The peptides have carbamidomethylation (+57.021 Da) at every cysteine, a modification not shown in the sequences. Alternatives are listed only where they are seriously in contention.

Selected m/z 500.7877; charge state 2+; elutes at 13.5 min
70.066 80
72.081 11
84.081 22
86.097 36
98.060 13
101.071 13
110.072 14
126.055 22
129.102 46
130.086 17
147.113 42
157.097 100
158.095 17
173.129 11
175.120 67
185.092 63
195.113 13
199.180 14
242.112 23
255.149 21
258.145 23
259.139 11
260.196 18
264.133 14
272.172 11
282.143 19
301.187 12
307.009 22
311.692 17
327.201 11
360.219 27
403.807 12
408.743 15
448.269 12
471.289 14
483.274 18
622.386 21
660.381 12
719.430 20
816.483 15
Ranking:
  SPPPPPPRR [0.90]
Theoretical neutral mass: 999.5614 Da
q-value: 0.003
Protein's organism: Mus musculus
Measured neutral mass: 999.561 Da
Annotated peaks: 70.066 (immonium P), 157.097 (a2), 158.095 (y1-NH3), 175.120 (y1), 185.092 (b2), 195.113 (int. PP), 264.133 (b3-H2O), 282.143 (b3), 311.692 (y5^2+), 360.219 (y6^2+), 408.743 (y7^2+), 448.269 (int. PPPR), 622.386 (y5), 719.430 (y6), 816.483 (y7)

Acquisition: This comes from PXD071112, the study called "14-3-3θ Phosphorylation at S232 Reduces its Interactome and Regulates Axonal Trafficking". Species sampled: Mus musculus. Conditions of this sample: material: cerebral cortex; genotype: 14-3-3θ S232A knock-in; sex: female; time: 3 months of age; extract: anti-14-3-3θ immunoprecipitation. Digested with trypsin. Peptides were fragmented with HCD and the spectra were recorded on LTQ Orbitrap Velos.